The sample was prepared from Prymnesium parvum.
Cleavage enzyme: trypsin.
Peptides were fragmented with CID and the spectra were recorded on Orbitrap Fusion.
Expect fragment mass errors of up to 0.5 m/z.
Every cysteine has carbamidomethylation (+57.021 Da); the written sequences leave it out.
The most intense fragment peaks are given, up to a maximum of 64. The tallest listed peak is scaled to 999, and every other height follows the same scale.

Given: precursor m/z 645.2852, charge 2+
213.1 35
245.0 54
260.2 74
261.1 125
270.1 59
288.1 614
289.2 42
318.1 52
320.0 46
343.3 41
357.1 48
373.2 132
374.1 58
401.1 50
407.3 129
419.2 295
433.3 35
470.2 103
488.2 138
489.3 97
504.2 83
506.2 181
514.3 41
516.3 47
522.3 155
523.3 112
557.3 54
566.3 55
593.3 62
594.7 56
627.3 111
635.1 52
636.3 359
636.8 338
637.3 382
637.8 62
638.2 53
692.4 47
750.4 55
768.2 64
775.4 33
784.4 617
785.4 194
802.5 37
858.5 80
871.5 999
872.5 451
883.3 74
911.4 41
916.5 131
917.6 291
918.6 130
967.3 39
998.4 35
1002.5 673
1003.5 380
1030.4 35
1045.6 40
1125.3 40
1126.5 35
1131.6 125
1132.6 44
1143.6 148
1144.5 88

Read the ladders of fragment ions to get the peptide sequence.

For the precursor at m/z 645.2852 in charge state 2+, the neutral mass is 1288.556 Da.

Reading from the C-terminal end, the y series starts at water plus a proton (19.018):
y? 407.3: +388.3 = a gap of unknown composition
y? 522.3: +115.0 = D
y? 637.3: +115.0 = D
y? 784.4: +147.1 = F
y? 871.5: +87.1 = S
y? 1002.5: +131.0 = M
y? 1131.6: +129.1 = E
How far from the last y ion to MH+? 158.0 = possibly A + S, or G + T (order not shown)

b ladder (N-terminus first), start = proton (1.007):
b? 288.1: +287.1 = possibly M + R, or T + W (order not shown)
b? 419.2: +131.1 = M
b? 506.2: +87.0 = S
b? 768.2: +262.0 = possibly D + F, or D + M(+15.99), or M + M, or V + Y (order not shown)
b? 883.3: +115.1 = D
b? 1030.4: +147.1 = F
b? 1143.6: +113.2 = L/I
From: last b ion; to: whole peptide (MH+ - H2O); difference: 128.0 = K/Q

From these steps alone: [gap 158.0]EMSFDDFL(K/Q). L is written for L/I.

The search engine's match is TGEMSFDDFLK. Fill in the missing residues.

The gap of 158.0 is TG, calculated 158.069.
Calculated mass 1288.565 Da; observed 1288.556 Da.

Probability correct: 99%
Ion assignments:
* 270.1 = b3-H2O
* 288.1 = b3
* 401.1 = b4-H2O
* 407.3 = y3
* 419.2 = b4
* 488.2 = b5-H2O
* 504.2 = y4-H2O
* 506.2 = b5
* 522.3 = y4
* 566.3 = y9²⁺
* 636.3 = prec-H2O²⁺
* 637.3 = y5
* 750.4 = b7-H2O
* 768.2 = b7
* 784.4 = y6
* 785.4 = y6 iso1
* 871.5 = y7
* 872.5 = y7 iso1
* 883.3 = b8
* 1002.5 = y8
* 1003.5 = y8 iso1
* 1030.4 = b9
* 1131.6 = y9
* 1132.6 = y9 iso1
* 1143.6 = b10
* 1144.5 = b10 iso1